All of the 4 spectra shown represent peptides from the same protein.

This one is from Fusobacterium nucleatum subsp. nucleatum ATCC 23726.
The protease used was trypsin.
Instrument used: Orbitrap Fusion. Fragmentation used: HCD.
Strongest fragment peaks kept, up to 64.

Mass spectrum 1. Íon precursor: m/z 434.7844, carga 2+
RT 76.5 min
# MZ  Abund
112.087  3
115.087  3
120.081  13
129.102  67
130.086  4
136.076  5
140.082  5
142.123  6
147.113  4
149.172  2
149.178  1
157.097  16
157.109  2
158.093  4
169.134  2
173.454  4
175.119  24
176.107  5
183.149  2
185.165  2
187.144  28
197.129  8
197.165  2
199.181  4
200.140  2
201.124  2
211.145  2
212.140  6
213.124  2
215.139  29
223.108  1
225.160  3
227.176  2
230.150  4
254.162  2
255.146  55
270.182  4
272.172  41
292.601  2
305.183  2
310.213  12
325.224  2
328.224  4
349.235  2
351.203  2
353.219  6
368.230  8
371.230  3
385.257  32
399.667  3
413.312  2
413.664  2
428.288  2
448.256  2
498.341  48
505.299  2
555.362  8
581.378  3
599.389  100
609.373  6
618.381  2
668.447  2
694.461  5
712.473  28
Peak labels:
175.119 → y(1)
272.172 → y(2)
385.257 → y(3)
498.341 → y(4)
599.389 → y(5)
712.473 → y(6)
157.097 → b(2)
270.182 → b(3)
371.230 → b(4)
157.109 → y(1)-H2O
158.093 → y(1)-NH3
254.162 → y(2)-H2O
255.146 → y(2)-NH3
368.230 → y(3)-NH3
581.378 → y(5)-H2O
353.219 → b(4)-H2O
129.102 → a(2)
183.149 → internal IP-CO
187.144 → internal IT-CO
197.129 → internal IT-H2O
199.181 → internal II-CO
211.145 → internal IP
215.139 → internal IT
227.176 → internal II
310.213 → internal ITI-H2O
328.224 → internal ITI
112.087 → immonium R-NH3
Proposed sequence: GVITIIPR
Assignment confidence: confident, 99%

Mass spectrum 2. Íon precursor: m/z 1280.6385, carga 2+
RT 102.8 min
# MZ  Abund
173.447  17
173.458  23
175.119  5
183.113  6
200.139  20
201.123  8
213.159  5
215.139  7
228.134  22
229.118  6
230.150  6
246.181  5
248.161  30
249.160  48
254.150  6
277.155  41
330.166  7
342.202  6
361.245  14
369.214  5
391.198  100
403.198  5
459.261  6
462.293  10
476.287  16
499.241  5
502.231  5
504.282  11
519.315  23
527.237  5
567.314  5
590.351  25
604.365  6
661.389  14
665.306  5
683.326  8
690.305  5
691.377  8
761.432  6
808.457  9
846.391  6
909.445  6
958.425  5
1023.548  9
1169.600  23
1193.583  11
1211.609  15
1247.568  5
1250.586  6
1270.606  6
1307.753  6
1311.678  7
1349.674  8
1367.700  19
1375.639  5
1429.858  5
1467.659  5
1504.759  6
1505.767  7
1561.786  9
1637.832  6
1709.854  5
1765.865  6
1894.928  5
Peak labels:
248.161 → y(2)
361.245 → y(3)
462.293 → y(4)
519.315 → y(5)
590.351 → y(6)
661.389 → y(7)
808.457 → y(8)
1023.548 → y(10)
1211.609 → y(12)
1367.700 → y(14)
1504.759 → y(15)
1561.786 → y(16)
1765.865 → y(18)
277.155 → b(2)
391.198 → b(3)
504.282 → b(4)
1193.583 → b(11)
1250.586 → b(12)
1349.674 → b(13)
230.150 → y(2)-H2O
249.160 → a(2)
476.287 → a(4)
200.139 → internal IN-CO
215.139 → internal TL
228.134 → internal IN
1505.767 → y(15) M+1
Proposed sequence: YINIYGAGFGHGVGMSQFAAGTLTK
Assignment confidence: confident, 99%

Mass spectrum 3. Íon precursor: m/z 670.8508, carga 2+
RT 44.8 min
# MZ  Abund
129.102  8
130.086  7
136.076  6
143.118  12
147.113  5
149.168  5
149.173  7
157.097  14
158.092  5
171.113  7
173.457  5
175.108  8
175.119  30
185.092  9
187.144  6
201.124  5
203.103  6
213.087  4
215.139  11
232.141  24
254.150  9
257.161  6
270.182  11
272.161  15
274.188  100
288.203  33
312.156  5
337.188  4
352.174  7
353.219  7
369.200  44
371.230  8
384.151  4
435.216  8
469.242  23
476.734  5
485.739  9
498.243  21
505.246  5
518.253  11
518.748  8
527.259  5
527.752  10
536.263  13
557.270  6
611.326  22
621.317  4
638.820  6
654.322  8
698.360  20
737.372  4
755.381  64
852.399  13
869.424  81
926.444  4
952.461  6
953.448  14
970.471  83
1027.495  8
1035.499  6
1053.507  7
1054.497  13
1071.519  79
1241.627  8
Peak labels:
175.119 → y(1)
232.141 → y(2)
369.200 → y(3)
498.243 → y(4)
611.326 → y(5)
698.360 → y(6)
755.381 → y(7)
869.424 → y(8)
435.216 → y(8)++
970.471 → y(9)
485.739 → y(9)++
1071.519 → y(10)
536.263 → y(10)++
1241.627 → y(12)
621.317 → y(12)++
157.097 → b(2)
270.182 → b(3)
371.230 → b(4)
158.092 → y(1)-NH3
352.174 → y(3)-NH3
737.372 → y(7)-H2O
852.399 → y(8)-NH3
952.461 → y(9)-H2O
953.448 → y(9)-NH3
476.734 → y(9)-H2O++
1053.507 → y(10)-H2O
1054.497 → y(10)-NH3
527.259 → y(10)-H2O++
527.752 → y(10)-NH3++
353.219 → b(4)-H2O
129.102 → a(2)
143.118 → internal GI-CO
171.113 → internal GI
175.108 → internal TT-CO
185.092 → internal TT-H2O
187.144 → internal IT-CO
201.124 → internal SL
203.103 → internal TT
215.139 → internal IT
254.150 → internal GIT-H2O
272.161 → internal GIT
Proposed sequence: VGITTNGSLEHGR
Assignment confidence: confident, 99%

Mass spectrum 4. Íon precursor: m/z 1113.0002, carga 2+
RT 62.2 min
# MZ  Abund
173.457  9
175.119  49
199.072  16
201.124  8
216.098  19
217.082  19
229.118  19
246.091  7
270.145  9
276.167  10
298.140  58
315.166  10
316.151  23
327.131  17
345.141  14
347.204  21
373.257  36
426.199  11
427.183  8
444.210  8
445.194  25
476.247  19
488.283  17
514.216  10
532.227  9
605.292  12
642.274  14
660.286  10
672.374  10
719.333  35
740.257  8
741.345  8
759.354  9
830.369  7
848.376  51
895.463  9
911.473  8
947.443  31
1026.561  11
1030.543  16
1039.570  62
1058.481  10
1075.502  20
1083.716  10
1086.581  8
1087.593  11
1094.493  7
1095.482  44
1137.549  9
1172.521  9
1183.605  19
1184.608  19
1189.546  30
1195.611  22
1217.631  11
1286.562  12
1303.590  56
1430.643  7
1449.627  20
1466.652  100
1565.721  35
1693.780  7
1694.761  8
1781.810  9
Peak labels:
175.119 → y(1)
276.167 → y(2)
347.204 → y(3)
476.247 → y(4)
605.292 → y(5)
719.333 → y(6)
848.376 → y(7)
947.443 → y(8)
1075.502 → y(9)
1189.546 → y(10)
1303.590 → y(11)
1466.652 → y(12)
1565.721 → y(13)
1693.780 → y(14)
217.082 → b(2)
316.151 → b(3)
445.194 → b(4)
532.227 → b(5)
660.286 → b(6)
759.354 → b(7)
830.369 → y(7)-H2O
1058.481 → y(9)-NH3
1172.521 → y(10)-NH3
1286.562 → y(11)-NH3
1449.627 → y(12)-NH3
199.072 → b(2)-H2O
298.140 → b(3)-H2O
427.183 → b(4)-H2O
514.216 → b(5)-H2O
642.274 → b(6)-H2O
741.345 → b(7)-H2O
201.124 → internal TV
216.098 → internal SQ
229.118 → internal VE
315.166 → internal SQV
327.131 → internal ESQ-H2O
345.141 → internal ESQ
444.210 → internal VESQ
Proposed sequence: DTVESQVYNNQVENEEATR
Assignment confidence: confident, 99%

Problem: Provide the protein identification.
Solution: SpoIID/LytB domain protein (HMPREF0397_1364, D5RDS9).

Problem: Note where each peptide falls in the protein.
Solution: YINIYGAGFGHGVGMSQFAAGTLTK (246-270), VGITTNGSLEHGR (303-315), GVITIIPR (393-400), DTVESQVYNNQVENEEATR (462-480).

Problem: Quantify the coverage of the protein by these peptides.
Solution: The peptides include 65 of the 516 residues of the protein (13%).